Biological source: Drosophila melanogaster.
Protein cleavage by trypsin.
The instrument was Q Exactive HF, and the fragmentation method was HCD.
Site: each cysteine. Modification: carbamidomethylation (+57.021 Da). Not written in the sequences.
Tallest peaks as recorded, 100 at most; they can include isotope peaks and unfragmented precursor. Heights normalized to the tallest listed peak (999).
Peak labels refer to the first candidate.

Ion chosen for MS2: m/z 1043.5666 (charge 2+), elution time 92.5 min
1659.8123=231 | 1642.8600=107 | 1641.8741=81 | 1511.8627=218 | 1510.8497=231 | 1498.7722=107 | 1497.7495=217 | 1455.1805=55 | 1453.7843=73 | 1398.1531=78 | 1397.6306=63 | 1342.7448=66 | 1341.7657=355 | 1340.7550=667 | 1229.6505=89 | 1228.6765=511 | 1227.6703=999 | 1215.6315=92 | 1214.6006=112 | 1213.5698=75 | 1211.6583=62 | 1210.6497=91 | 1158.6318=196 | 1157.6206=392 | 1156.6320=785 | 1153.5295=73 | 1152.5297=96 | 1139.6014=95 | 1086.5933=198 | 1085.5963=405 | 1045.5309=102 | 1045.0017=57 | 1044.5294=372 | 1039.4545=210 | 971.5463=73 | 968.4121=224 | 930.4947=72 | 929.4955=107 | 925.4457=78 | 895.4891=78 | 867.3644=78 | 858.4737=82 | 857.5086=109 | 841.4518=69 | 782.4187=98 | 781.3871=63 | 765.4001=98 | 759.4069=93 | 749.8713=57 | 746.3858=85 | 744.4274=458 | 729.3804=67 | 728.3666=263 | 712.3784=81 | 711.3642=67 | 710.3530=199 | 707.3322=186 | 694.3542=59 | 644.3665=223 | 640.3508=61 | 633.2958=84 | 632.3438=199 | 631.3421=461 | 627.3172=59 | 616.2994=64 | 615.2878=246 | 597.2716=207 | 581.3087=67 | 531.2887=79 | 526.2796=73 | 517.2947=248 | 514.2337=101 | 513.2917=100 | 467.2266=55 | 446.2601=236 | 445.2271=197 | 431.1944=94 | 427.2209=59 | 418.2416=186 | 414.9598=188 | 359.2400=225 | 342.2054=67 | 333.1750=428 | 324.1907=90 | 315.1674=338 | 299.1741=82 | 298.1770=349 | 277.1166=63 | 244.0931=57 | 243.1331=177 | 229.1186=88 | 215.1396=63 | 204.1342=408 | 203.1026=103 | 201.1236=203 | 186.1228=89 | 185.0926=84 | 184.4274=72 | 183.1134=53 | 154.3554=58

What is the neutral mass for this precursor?
In daltons, 2085.119, from (m/z − 1.00728) × 2.

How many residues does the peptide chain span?
20 residues.

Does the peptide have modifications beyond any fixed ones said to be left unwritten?
No, there is none to report.

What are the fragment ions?
ion	m/z
b2-H2O	185.0926
y2-H2O	186.1228
b2	203.1026
y2	204.1342
int. TI	215.1396
int. IE	243.1331
b3-H2O	298.1770
int. LNA	299.1741
y3-H2O	315.1674
y3	333.1750
b4-H2O	427.2209
int. IEMG	431.1944
b4	445.2271
y4	446.2601
y5	517.2947
b6-H2O	615.2878
y6	631.3421
y6 isotope	632.3438
b6	633.2958
b7-H2O	728.3666
y7	744.4274
b7	746.3858
b8-H2O	841.4518
y8	857.5086
y9	971.5463
y10	1085.5963
y10 isotope	1086.5933
y11-NH3	1139.6014
y11	1156.6320
y12-NH3	1210.6497
y12-NH3 isotope	1211.6583
y12	1227.6703
y12 isotope	1228.6765
y13	1340.7550
y13 isotope	1341.7657
y15	1510.8497
y15 isotope	1511.8627
y16	1641.8741

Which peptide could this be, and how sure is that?
TTIEMGLLAANNILNAIEGK
Confidence: very high

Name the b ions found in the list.
b2, b4, b6 and b7.

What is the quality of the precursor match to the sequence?
The m/z should be 1043.5643 in theory, so the error is +2.2 ppm.

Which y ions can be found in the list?
y2, y3, y4, y5, y6, y7, y8, y9, y10, y11, y12, y13, y15 and y16.

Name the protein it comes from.
Glyoxylate reductase/hydroxypyruvate reductase (CCG31673, Q9VII9), residues 300 to 319.